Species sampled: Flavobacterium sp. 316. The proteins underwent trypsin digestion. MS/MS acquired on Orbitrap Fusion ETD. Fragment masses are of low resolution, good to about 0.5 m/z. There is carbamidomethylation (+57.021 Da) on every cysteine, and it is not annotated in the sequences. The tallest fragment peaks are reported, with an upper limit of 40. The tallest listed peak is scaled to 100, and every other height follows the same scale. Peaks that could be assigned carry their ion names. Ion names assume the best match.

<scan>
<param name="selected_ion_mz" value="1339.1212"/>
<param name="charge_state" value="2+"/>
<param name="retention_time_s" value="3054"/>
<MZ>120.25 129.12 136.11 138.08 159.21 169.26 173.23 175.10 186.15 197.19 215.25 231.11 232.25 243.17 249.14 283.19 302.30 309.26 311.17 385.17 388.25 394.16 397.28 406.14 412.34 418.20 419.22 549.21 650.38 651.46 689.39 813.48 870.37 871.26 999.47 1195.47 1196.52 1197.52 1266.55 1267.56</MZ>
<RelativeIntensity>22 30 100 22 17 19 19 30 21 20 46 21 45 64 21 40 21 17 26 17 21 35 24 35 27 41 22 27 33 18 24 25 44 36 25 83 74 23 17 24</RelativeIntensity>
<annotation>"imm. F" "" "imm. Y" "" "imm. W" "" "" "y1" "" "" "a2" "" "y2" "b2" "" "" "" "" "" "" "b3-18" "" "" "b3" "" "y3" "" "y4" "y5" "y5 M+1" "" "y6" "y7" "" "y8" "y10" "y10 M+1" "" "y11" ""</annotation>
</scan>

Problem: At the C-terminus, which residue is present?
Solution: Residue: arginine (R).

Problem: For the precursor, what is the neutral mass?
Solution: With 1.00728 as the proton mass, (m/z − 1.00728) × 2 = 2676.228 Da.

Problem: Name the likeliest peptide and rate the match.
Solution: EIYFTATGQATNNAPVEGYTMWGR (near certain, 99%)

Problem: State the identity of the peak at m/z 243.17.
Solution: m/z 243.17 is labelled b2, which refers to the first 2 residues (EI), charge 1+.

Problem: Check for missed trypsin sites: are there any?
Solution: No missed sites.